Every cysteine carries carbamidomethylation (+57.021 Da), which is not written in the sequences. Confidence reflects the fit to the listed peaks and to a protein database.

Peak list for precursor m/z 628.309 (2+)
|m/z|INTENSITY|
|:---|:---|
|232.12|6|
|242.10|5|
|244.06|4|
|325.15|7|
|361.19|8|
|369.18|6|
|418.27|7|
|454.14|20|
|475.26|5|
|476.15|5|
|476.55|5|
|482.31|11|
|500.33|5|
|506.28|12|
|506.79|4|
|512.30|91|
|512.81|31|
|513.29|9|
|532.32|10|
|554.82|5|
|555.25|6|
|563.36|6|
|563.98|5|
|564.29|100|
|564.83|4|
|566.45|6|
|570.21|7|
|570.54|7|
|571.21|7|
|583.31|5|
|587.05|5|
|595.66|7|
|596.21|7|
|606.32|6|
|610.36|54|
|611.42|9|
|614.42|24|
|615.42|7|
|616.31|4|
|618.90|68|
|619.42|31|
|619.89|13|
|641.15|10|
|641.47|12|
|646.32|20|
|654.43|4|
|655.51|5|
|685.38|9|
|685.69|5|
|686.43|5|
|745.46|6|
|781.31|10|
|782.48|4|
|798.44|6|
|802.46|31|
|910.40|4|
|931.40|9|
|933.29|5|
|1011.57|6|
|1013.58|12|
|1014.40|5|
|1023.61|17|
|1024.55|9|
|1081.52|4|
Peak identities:
361.19 → y2
475.26 → y3
532.32 → y4
646.32 → y5
745.46 → y6
802.46 → y7
931.40 → y8
564.29 → y10^2+
325.15 → b4
454.14 → b5
610.36 → b7
781.31 → b9
1081.52 → b11
1013.58 → y9-17
618.90 → precursor-18^2+
611.42 → b7 13C
782.48 → b9 13C
1014.40 → y9-17 13C
Assignment: GAPVEGVNGNWR
Certainty: 0.99
Runners-up: none
Molecular formula: C54H82N18O17 | Calculated mass: 1254.6105 Da | Bonds covered: 9 of 11 | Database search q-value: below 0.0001 | Order not shown by the fragments: G1-A2, P3-V4

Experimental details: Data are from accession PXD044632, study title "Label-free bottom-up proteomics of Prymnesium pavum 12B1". The specimen is from Prymnesium parvum. The proteins had been digested by trypsin. Tandem mass spectra were obtained on Orbitrap Fusion by means of CID fragmentation. The fragment scans are low resolution (about ±0.5 m/z).